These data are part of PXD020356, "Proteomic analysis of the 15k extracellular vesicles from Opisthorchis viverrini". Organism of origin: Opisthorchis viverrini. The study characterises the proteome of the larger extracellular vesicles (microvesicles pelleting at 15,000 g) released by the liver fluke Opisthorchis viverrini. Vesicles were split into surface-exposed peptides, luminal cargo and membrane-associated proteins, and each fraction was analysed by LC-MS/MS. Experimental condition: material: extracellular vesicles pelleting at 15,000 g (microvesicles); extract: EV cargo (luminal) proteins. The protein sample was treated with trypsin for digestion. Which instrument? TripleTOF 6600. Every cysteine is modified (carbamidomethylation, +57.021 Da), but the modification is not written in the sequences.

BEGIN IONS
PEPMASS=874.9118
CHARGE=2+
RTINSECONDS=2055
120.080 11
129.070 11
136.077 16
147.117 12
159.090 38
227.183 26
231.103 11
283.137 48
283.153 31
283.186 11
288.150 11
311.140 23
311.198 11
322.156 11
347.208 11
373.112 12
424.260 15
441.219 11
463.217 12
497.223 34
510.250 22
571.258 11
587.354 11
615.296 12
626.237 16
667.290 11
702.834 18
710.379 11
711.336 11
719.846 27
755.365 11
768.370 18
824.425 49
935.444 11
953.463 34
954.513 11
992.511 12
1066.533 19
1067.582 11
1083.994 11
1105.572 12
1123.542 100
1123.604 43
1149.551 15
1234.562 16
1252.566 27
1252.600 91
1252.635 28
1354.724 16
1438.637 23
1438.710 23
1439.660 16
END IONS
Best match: FYWEGLENTVDFTK (secure, 99%)
PTMs: none; Theoretical neutral mass: 1747.8094 Da; Matched intensity: 49%; Bond coverage: 8 of 13; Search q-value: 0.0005
Fragment assignments:
y4+ 510.250
y6+ 710.379
y7+ 824.425
y8+ 953.463
y9+ 1066.533
y10+ 1123.542
y11+ 1252.600
y12+ 1438.710
y12++ 719.846
b2+ 311.140
b3+ 497.223
y8-H2O+ 935.444
y10-H2O+ 1105.572
y12-NH3++ 711.336
TVDF internal 463.217
Imm-F 120.080
Imm-Y 136.077
Imm-W 159.090